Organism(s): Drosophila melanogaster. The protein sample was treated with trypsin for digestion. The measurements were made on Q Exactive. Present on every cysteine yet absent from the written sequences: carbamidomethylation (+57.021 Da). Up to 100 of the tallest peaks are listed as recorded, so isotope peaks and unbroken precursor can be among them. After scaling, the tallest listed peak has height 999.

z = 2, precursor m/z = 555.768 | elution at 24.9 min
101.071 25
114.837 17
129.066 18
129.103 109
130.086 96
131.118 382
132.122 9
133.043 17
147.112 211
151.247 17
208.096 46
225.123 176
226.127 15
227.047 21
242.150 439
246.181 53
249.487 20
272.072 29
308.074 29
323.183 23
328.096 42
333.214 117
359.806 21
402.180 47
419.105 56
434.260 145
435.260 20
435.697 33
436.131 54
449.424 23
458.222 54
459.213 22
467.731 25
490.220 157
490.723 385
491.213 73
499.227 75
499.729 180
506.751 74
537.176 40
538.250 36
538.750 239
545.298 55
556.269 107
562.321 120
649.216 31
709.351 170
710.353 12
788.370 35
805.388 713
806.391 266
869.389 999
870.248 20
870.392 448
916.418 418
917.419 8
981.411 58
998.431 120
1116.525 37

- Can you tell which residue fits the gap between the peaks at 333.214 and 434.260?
  The step is 101.046; threonine (T) has residue mass 101.048 and matches it.

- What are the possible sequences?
  IQCM(ox)QTSVK (high)

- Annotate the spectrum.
  y7 (869.389), y7-CH4SO (805.388), y7 iso1 (870.392), b2 (242.150), y7-CH4SO iso1 (806.391), y1 (147.112), b2-NH3 (225.123), y6 (709.351), y8-H2O++ (490.220), y4 (434.260), y5 (562.321), y3 (333.214), y1-H2O (129.103), y1-NH3 (130.086), y8++ (499.227), y5-NH3 (545.298), internal QCM(ox) (436.131), y2 (246.181), b3 (402.180), internal CM(ox)QT (537.176), internal CM(ox) (308.074), immonium Q (101.071), y4 iso1 (435.260), immonium C(cam) (133.043), b2-NH3 iso1 (226.127), y6 iso1 (710.353)